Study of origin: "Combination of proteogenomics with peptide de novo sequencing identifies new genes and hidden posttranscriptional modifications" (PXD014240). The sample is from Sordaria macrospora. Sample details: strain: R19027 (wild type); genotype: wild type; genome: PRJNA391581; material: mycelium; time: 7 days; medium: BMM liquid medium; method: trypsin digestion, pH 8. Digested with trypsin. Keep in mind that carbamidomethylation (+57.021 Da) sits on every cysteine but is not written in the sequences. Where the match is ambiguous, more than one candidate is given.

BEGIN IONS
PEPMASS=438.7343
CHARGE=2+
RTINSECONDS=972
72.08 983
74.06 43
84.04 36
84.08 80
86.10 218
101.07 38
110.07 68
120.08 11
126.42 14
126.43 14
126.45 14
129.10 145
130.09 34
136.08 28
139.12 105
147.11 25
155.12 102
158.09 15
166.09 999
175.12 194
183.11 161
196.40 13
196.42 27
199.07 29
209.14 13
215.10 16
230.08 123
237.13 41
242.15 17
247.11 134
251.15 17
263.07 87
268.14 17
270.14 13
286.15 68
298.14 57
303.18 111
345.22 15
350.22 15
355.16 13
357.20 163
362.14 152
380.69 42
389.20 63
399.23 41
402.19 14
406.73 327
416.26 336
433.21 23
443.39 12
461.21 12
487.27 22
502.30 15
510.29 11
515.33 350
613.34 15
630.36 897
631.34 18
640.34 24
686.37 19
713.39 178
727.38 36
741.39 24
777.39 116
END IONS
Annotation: immonium V (72.08), y5 (630.36), y4 (515.33), y3 (416.26), precursor-CH4SO 2+ (406.73), immonium L/I (86.10), y1 (175.12), y6-CH4SO (713.39), y6-CH4SO 2+ (357.20), b2-CH4SO (183.11), b3 (362.14), b2 (247.11), y6 (777.39), y2 (303.18), internal-M[Oxidation]D (263.07), y2-NH3 (286.15), y6 2+ (389.20), b3-CH4SO (298.14), y6-NH3 2+ (380.69), y3-NH3 (399.23), immonium Q (101.07), immonium Q-NH3 (84.04), a4 (433.21), internal-LQ (242.15), internal-DV (215.10), y1-NH3 (158.09), b4 (461.21), b5-CH4SO (510.29)
Peptide: VM[Oxidation]DVLQR
Match probability: 99%
Close rivals: n/a
Molecular formula: C36H65N11O12S
Theoretical neutral mass: 875.4535 Da
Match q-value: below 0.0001
Species: Sordaria macrospora
Stretches of unproven order: none
Likely co-fragmented peptide: IHVHVPEGAVQK, charge 3, m/z 438.58; its peaks: y1 (147.11), b2 (251.15), b3 (350.22), b4 (487.27), y5 (502.30), y6 (631.34)